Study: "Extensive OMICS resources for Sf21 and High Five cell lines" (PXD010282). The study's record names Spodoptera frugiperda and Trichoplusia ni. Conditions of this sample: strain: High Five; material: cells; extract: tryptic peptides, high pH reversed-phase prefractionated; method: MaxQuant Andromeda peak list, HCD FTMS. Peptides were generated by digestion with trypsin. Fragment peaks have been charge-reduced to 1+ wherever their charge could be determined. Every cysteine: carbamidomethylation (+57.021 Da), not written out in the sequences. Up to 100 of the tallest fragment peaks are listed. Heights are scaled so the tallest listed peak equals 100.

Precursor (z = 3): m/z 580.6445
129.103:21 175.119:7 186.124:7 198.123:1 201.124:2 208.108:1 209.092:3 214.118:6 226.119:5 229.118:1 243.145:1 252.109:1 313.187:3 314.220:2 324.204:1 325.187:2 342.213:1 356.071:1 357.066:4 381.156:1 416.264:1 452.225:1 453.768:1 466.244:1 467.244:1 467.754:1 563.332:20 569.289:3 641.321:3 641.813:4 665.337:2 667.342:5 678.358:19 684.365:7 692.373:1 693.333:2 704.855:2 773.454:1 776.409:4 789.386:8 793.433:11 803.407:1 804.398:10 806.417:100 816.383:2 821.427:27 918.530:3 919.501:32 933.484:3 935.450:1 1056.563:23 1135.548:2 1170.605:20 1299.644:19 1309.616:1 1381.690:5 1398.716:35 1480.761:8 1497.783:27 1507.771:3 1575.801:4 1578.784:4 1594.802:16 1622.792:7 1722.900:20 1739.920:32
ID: KNVVENHIQDFQLR, 99%
Formula: C76H122N24O23
Calculated mass: 1738.9115 Da
Explained intensity: 82%
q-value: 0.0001
Fragment assignments: 175.119 y1, 186.124 int. NV-CO, 201.124 int. VE-CO, 214.118 int. NV, 226.119 b2-NH3, 229.118 int. VE, 243.145 b2, 252.109 int. NH, 313.187 int. NVV, 314.220 a3, 324.204 b3-H2O, 325.187 b3-NH3, 342.213 b3, 416.264 y3, 467.754 b8++, 563.332 y4, 641.321 y10-H2O++, 641.813 y10-NH3++, 667.342 b6-NH3, 678.358 y5, 684.365 b6, 789.386 y6-NH3, 793.433 a7, 803.407 b7-H2O, 804.398 b7-NH3, 806.417 y6, 821.427 b7, 919.501 y7, 1056.563 y8, 1170.605 y9, 1299.644 y10, 1381.690 y11-NH3, 1398.716 y11, 1480.761 y12-NH3, 1497.783 y12, 1594.802 y13-NH3, 1739.920 precursor